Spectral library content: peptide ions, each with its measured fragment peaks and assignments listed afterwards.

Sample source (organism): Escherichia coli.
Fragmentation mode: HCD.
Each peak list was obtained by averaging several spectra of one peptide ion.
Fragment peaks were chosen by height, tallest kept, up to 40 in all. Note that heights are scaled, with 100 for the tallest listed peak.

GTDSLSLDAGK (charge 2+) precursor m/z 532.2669
1. 110.072=19
2. 113.072=18
3. 129.103=30 y1-H2O
4. 131.082=34 a2
5. 136.076=100
6. 141.066=36 b2-H2O
7. 147.077=12
8. 147.113=15 y1
9. 157.134=12
10. 159.077=31 b2
11. 175.119=42
12. 187.072=13
13. 204.135=24 y2
14. 215.664=24
15. 249.160=75
16. 256.094=23 b3-H2O
17. 274.104=13 b3
18. 275.172=37 y3
19. 288.203=16
20. 319.173=21
21. 356.205=17
22. 390.199=27 y4
23. 467.760=12
24. 503.284=17 y5
25. 548.244=26
26. 590.315=76 y6
27. 597.294=19
28. 619.280=22
29. 647.317=20
30. 657.348=24
31. 661.344=14
32. 693.288=18
33. 703.399=20 y7
34. 732.364=16
35. 772.367=14
36. 789.402=43
37. 790.434=27 y8
38. 829.418=37
39. 905.460=33 y9
40. 952.466=40
Match confidence: very high

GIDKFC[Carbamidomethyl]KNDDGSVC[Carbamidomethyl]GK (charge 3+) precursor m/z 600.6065
1. 120.081=6 Imm-F
2. 129.102=59 y1-H2O
3. 130.087=9 y1-NH3
4. 133.043=8 Imm-C(cam)
5. 136.076=16
6. 143.118=100 a2
7. 147.113=18 y1
8. 152.057=5
9. 165.102=6
10. 171.113=17 b2
11. 175.119=9
12. 186.124=5 y2-H2O
13. 204.135=21 y2
14. 226.119=17
15. 243.134=4
16. 244.166=9
17. 278.113=5
18. 289.133=5 int. C[Carbamidomethyl]K
19. 302.572=4
20. 308.106=8 int. FC[Carbamidomethyl]
21. 364.165=35 y3
22. 428.262=11
23. 463.233=8 y4
24. 540.244=6 y10 2+
25. 543.904=5 y14 3+
26. 550.267=5 y5
27. 561.304=5 b5
28. 594.932=4 precursor-NH3 3+
29. 607.287=26 y6
30. 620.258=8 y11 2+
31. 679.323=7
32. 693.792=11 y12 2+
33. 721.332=5 b6
34. 722.313=17 y7
35. 757.838=7 y13 2+
36. 806.841=6 y14-NH3 2+
37. 815.353=16 y14 2+
38. 837.340=15 y8
39. 951.382=14 y9
40. 1079.480=6 y10
Match confidence: very high

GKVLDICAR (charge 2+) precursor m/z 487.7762
1. 90.095=10
2. 92.563=6
3. 101.071=3
4. 110.072=24
5. 120.081=13
6. 129.102=100
7. 136.076=7
8. 137.117=7
9. 141.102=7
10. 158.092=9 y1-NH3
11. 167.093=6
12. 169.097=11 b2-NH3
13. 175.119=19 y1
14. 183.149=3
15. 185.165=4
16. 186.124=33 b2
17. 201.124=4
18. 267.181=13 b3-H2O
19. 285.192=9 b3
20. 328.186=6 int. VLD
21. 332.138=6 y3-NH3
22. 462.249=36 y4
23. 577.276=19 y5
24. 690.361=28 y6
25. 789.429=24 y7
Match confidence: very high